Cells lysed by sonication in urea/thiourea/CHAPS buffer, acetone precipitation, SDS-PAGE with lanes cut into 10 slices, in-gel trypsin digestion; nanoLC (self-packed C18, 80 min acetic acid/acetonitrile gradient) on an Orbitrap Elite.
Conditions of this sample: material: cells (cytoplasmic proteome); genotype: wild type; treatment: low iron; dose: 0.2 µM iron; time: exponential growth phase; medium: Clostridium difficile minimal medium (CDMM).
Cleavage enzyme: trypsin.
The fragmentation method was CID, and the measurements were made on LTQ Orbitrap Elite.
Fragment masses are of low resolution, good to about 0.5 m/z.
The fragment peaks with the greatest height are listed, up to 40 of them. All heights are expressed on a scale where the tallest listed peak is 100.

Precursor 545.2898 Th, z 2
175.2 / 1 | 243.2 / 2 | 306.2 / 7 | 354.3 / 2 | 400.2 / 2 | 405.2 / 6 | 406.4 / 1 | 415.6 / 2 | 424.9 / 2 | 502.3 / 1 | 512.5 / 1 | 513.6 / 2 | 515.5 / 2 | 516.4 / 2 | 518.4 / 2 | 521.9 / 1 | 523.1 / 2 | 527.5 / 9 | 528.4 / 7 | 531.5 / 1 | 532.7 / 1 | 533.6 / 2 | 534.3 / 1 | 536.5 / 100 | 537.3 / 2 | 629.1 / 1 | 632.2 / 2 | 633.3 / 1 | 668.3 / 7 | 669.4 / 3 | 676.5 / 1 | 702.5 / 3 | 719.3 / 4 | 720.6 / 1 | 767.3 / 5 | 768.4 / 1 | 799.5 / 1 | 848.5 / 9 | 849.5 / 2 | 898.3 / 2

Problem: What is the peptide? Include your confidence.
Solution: QLESNLVMR
Estimated confidence: high
Alternative assignments: -

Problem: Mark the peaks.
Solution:
y2	306.2
y3	405.2
y4	518.4
y6	719.3
y7	848.5
y6-17	702.5
b6-17	668.3
b7-17	767.3
precursor-18^2	536.5
y3 iso1	406.4
b6-17 iso1	669.4
b7-17 iso1	768.4
y7 iso1	849.5

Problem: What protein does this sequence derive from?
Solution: Protein translocase subunit SecY (prlA, A0AAX3H4F5), residues 407 to 415.

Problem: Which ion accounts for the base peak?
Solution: For m/z 536.5, the assignment is precursor-18^2: the whole peptide after loss of water.